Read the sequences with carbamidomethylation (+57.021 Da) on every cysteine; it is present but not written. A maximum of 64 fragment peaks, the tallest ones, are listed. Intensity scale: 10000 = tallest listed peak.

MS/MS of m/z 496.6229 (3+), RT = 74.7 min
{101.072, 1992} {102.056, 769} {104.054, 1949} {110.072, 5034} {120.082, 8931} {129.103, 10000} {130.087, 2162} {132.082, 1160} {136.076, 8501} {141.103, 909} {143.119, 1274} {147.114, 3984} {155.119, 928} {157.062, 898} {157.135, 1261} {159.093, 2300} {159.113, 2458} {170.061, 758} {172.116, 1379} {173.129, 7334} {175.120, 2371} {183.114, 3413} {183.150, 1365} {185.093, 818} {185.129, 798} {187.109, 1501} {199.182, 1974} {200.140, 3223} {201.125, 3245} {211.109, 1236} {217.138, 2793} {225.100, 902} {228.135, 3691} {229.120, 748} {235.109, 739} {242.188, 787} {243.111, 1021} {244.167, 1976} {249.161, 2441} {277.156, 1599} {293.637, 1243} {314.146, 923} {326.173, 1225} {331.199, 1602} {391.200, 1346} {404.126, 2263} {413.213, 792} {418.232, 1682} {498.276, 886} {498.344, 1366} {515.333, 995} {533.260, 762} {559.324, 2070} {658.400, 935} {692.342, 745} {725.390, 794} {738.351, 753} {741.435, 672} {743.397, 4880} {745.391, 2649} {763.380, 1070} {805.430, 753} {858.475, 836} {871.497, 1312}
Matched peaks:
129.103	y1-H2O
130.087	y1-NH3
136.076	immonium Y
147.114	y1
200.140	a2
211.109	b2-NH3
228.135	b2
326.173	PID internal
331.199	y3
391.200	NLY internal
418.232	y4
533.260	y5
725.390	y7-H2O
743.397	y7
871.497	y8
Proposed peptide: INLYIKPIDSPSK
Conf.: 0.98
Modifications: none
Molecular formula: C69H114N16O20
Mass error: +4.9 ppm
Bond coverage: 7 of 12
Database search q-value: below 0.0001
Source protein: ER membrane protein complex subunit 10 (CAALFM_CR10130WA, A0A1D8PU54)
Measured neutral mass: 1486.847 Da
Order not fixed by the main ion series: I1-N2, L3-I5, P7-I8, P11-S12

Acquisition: Species sampled: Candida albicans. Experimental condition: material: isolated mitochondria; extract: FASP trypsin digest. Proteolysis was carried out with trypsin. Which instrument and fragmentation? LTQ Orbitrap Elite and HCD.